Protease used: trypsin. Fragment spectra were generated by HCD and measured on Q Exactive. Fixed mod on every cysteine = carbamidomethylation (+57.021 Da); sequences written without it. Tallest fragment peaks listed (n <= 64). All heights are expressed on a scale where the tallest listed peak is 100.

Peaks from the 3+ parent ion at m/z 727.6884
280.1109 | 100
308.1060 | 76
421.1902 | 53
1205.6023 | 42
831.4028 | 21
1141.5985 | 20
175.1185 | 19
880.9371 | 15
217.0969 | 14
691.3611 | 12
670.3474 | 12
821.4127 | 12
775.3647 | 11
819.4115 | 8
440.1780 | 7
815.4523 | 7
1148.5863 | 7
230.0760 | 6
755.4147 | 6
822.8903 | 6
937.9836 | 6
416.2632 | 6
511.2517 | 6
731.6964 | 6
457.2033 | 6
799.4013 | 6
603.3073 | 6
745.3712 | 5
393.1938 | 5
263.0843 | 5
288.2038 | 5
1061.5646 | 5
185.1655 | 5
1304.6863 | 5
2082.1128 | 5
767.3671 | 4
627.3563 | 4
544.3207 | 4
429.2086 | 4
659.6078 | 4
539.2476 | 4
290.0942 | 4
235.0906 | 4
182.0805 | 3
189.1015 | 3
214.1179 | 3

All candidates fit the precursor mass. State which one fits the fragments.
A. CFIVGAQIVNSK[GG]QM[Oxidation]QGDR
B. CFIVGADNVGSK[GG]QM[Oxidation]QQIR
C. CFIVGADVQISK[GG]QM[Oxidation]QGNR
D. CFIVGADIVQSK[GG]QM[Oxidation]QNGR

The answer is B. Matched b and y ions by option: 6 for A, 16 for B, 6 for C and 6 for D.

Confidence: almost certain, 99%
Ion assignments: 280.1109 a2; 308.1060 b2; 421.1902 b3; 1205.6023 y9; 831.4028 y14 2+; 175.1185 y1; 880.9371 y15 2+; 691.3611 y5; 819.4115 y6; 1148.5863 y8; 230.0760 internal-DN; 755.4147 y6-CH4SO; 822.8903 y14-NH3 2+; 416.2632 y3; 799.4013 y14-CH4SO 2+; 603.3073 y9 2+; 393.1938 a3; 288.2038 y2; 1061.5646 y7; 1304.6863 y10; 767.3671 y12 2+; 627.3563 y5-CH4SO; 544.3207 y4; 290.0942 b2-H2O; 214.1179 internal-NV